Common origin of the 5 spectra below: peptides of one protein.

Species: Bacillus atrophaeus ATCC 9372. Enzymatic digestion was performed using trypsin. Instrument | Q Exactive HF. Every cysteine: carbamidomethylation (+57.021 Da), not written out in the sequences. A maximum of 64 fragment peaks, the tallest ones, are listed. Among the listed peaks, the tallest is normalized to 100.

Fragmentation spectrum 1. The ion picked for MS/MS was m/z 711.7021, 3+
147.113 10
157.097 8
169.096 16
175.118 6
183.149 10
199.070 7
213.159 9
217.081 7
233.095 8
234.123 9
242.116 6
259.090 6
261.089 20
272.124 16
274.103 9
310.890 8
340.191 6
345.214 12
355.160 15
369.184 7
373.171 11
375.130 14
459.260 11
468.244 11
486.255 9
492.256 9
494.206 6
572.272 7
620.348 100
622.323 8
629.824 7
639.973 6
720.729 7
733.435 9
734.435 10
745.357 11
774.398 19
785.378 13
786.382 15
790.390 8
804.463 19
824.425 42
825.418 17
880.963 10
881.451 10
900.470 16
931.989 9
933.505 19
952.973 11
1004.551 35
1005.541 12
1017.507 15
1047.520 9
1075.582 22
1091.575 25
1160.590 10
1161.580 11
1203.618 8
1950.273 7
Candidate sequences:
  VGDTITSAANQAAEALPGYRK | confident
Annotation:
147.113 10 y1
157.097 8 b2
169.096 16 ?
175.118 6 ?
183.149 10 ?
199.070 7 internal-DT-H2O
213.159 9 ?
217.081 7 internal-DT
233.095 8 ?
234.123 9 ?
242.116 6 ?
259.090 6 ?
261.089 20 ?
272.124 16 b3
274.103 9 internal-GDT
310.890 8 ?
340.191 6 ?
345.214 12 ?
355.160 15 b4-H2O
369.184 7 ?
373.171 11 b4
375.130 14 ?
459.260 11 ?
468.244 11 b5-H2O
486.255 9 b5
492.256 9 ?
494.206 6 ?
572.272 7 ?
620.348 100 y5
622.323 8 ?
629.824 7 ?
639.973 6 ?
720.729 7 ?
733.435 9 y6
734.435 10 ?
745.357 11 ?
774.398 19 ?
785.378 13 ?
786.382 15 ?
790.390 8 ?
804.463 19 ?
824.425 42 y16 2+
825.418 17 ?
880.963 10 y17 2+
881.451 10 ?
900.470 16 ?
931.989 9 ?
933.505 19 y8
952.973 11 ?
1004.551 35 y9
1005.541 12 ?
1017.507 15 y20 2+
1047.520 9 ?
1075.582 22 y10
1091.575 25 ?
1160.590 10 ?
1161.580 11 ?
1203.618 8 ?
1950.273 7 ?
Probable co-eluting peptide: MENFIYYNPTK, charge 2, m/z 710.33; its peaks: b2 261.089, y3 345.214, b3 375.130, y5 622.323, y6 785.378

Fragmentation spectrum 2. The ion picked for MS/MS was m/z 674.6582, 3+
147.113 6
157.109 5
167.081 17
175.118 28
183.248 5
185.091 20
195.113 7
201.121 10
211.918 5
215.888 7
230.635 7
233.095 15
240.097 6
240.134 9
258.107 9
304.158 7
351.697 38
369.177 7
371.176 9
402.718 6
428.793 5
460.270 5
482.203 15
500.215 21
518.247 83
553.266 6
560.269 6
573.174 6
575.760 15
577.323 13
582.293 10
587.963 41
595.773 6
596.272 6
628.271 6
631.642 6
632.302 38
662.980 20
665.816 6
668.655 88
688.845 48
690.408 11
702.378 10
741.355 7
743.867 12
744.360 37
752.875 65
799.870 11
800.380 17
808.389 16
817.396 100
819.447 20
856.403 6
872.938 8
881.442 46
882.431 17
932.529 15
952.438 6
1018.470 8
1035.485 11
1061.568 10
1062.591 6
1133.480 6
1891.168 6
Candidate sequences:
  EMKEQLLDSMDLERER | confident
Annotation:
147.113 6 ?
157.109 5 y1-H2O
167.081 17 ?
175.118 28 y1
183.248 5 ?
185.091 20 ?
195.113 7 ?
201.121 10 ?
211.918 5 ?
215.888 7 ?
230.635 7 y3 2+
233.095 15 a2
240.097 6 internal-EQ-H2O
240.134 9 ?
258.107 9 internal-EQ
304.158 7 y2
351.697 38 y5 2+
369.177 7 ?
371.176 9 b3-H2O
402.718 6 ?
428.793 5 ?
460.270 5 ?
482.203 15 ?
500.215 21 b4-H2O
518.247 83 y8 2+
553.266 6 ?
560.269 6 ?
573.174 6 ?
575.760 15 y9 2+
577.323 13 ?
582.293 10 ?
587.963 41 y14 3+
595.773 6 ?
596.272 6 ?
628.271 6 b5-H2O
631.642 6 y15 3+
632.302 38 y10 2+
662.980 20 ?
665.816 6 ?
668.655 88 prec-H2O 3+
688.845 48 y11 2+
690.408 11 ?
702.378 10 ?
741.355 7 b6-H2O
743.867 12 y12-H2O 2+
744.360 37 y12-NH3 2+
752.875 65 y12 2+
799.870 11 ?
800.380 17 y6-NH3
808.389 16 y13-H2O 2+
817.396 100 y13 2+
819.447 20 ?
856.403 6 ?
872.938 8 y14-NH3 2+
881.442 46 y14 2+
882.431 17 ?
932.529 15 ?
952.438 6 ?
1018.470 8 y8-NH3
1035.485 11 y8
1061.568 10 ?
1062.591 6 ?
1133.480 6 y9-NH3
1891.168 6 ?

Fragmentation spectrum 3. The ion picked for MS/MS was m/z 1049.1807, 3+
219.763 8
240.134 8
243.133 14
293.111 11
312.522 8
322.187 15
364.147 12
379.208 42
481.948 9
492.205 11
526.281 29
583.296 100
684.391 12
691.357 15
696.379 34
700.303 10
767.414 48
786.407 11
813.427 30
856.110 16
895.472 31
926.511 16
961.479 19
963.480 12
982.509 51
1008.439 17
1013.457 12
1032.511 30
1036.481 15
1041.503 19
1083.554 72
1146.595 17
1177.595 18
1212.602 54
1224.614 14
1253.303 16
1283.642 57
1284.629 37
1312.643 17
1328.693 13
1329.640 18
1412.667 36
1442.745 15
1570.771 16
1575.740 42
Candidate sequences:
  EALEKLELNDSSLQYEAETSQALGFGFR | confident
Annotation:
219.763 8 ?
240.134 8 ?
243.133 14 internal-LE
293.111 11 internal-YE
312.522 8 ?
322.187 15 y2
364.147 12 internal-YEA
379.208 42 y3
481.948 9 ?
492.205 11 internal-QYEA
526.281 29 y4
583.296 100 y5
684.391 12 b6
691.357 15 ?
696.379 34 y6
700.303 10 ?
767.414 48 y7
786.407 11 ?
813.427 30 b7
856.110 16 ?
895.472 31 y8
926.511 16 b8
961.479 19 ?
963.480 12 ?
982.509 51 y9
1008.439 17 ?
1013.457 12 ?
1032.511 30 ?
1036.481 15 ?
1041.503 19 ?
1083.554 72 y10
1146.595 17 ?
1177.595 18 ?
1212.602 54 y11
1224.614 14 b11-H2O
1253.303 16 ?
1283.642 57 y12
1284.629 37 ?
1312.643 17 b12-NH3
1328.693 13 ?
1329.640 18 b12
1412.667 36 y13
1442.745 15 b13
1570.771 16 b14
1575.740 42 y14

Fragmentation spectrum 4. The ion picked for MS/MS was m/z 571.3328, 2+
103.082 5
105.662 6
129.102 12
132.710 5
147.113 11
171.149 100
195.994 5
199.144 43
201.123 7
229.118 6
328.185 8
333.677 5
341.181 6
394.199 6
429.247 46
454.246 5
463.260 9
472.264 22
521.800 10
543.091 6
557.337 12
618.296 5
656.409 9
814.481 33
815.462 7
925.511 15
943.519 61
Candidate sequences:
  VVEGTVKPGQK | confident
Annotation:
103.082 5 ?
105.662 6 ?
129.102 12 y1-H2O
132.710 5 ?
147.113 11 y1
171.149 100 a2
195.994 5 ?
199.144 43 b2
201.123 7 internal-TV
229.118 6 internal-VE
328.185 8 b3
333.677 5 ?
341.181 6 ?
394.199 6 ?
429.247 46 y4
454.246 5 ?
463.260 9 y9-H2O 2+
472.264 22 y9 2+
521.800 10 y10 2+
543.091 6 ?
557.337 12 y5
618.296 5 ?
656.409 9 y6
814.481 33 y8
815.462 7 ?
925.511 15 y9-H2O
943.519 61 y9

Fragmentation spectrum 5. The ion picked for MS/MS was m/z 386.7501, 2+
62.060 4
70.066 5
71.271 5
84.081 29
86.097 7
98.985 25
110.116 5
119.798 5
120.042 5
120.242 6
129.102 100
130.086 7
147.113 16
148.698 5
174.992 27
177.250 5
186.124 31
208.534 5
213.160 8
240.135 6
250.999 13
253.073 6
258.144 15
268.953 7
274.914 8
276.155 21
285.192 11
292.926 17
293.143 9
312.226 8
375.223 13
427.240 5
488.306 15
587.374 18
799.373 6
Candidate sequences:
  GKVIVEK | confident
Annotation:
62.060 4 ?
70.066 5 ?
71.271 5 ?
84.081 29 K-NH3 immonium
86.097 7 L/I immonium
98.985 25 ?
110.116 5 ?
119.798 5 ?
120.042 5 ?
120.242 6 ?
129.102 100 y1-H2O
130.086 7 y1-NH3
147.113 16 y1
148.698 5 ?
174.992 27 ?
177.250 5 ?
186.124 31 b2
208.534 5 ?
213.160 8 ?
240.135 6 ?
250.999 13 ?
253.073 6 ?
258.144 15 y2-H2O
268.953 7 ?
274.914 8 ?
276.155 21 y2
285.192 11 b3
292.926 17 ?
293.143 9 ?
312.226 8 internal-VIV
375.223 13 y3
427.240 5 ?
488.306 15 y4
587.374 18 y5
799.373 6 ?

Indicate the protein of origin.
Elongation factor 4 (lepA, A0ABM5LZF6).

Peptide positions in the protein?
EMKEQLLDSMDLERER (45-60), VVEGTVKPGQK (222-232), VGDTITSAANQAAEALPGYRK (280-300), EALEKLELNDSSLQYEAETSQALGFGFR (322-349), GKVIVEK (519-525).

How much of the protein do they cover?
Coverage = 83/611 residues = 14%.